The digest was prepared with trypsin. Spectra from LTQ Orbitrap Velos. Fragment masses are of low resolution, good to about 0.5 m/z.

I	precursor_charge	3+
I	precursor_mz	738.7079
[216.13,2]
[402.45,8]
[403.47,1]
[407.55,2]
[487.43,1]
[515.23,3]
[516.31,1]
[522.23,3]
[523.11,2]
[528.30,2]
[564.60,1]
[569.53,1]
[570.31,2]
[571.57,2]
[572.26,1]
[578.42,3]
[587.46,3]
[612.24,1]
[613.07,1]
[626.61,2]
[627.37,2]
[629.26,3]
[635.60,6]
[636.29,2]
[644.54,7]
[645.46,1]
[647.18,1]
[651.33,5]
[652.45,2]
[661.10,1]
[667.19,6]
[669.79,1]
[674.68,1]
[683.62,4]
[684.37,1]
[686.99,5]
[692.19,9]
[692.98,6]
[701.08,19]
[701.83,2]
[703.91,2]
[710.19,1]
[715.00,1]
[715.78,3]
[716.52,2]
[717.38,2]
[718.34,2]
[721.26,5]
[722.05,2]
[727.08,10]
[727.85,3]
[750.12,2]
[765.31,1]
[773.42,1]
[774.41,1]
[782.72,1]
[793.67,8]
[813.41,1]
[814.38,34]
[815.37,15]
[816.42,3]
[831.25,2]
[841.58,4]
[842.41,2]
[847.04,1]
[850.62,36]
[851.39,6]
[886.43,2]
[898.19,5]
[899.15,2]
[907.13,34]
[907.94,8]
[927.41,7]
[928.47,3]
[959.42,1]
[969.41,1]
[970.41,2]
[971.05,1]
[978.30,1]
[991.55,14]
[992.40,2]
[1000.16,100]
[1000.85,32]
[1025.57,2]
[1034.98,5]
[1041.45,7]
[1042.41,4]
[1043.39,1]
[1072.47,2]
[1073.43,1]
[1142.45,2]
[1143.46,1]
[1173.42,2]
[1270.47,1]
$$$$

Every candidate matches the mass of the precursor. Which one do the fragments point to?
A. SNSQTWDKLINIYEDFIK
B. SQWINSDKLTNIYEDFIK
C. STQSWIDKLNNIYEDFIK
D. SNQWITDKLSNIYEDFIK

B - SQWINSDKLTNIYEDFIK.

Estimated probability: 0.99
Peak identities: 1000.16 -> y16++ | 850.62 -> y14++ | 814.38 -> y6+ | 907.13 -> y15++ | 701.08 -> b12++ | 815.37 -> y6+ isotope | 402.45 -> b3+ | 793.67 -> y13++ | 1041.45 -> y8+ | 927.41 -> y7+ | 644.54 -> b11++ | 667.19 -> y16+++ | 651.33 -> y5+ | 1042.41 -> y8+ isotope | 841.58 -> y14-H2O++ | 515.23 -> b4+ | 928.47 -> y7+ isotope | 587.46 -> b10++ | 522.23 -> y4+ | 578.42 -> b10-H2O++ | 629.26 -> b5+ | 652.45 -> y5+ isotope | 1142.45 -> y9+ | 750.12 -> y12++ | 1143.46 -> y9+ isotope | 403.47 -> b3+ isotope | 516.31 -> b4+ isotope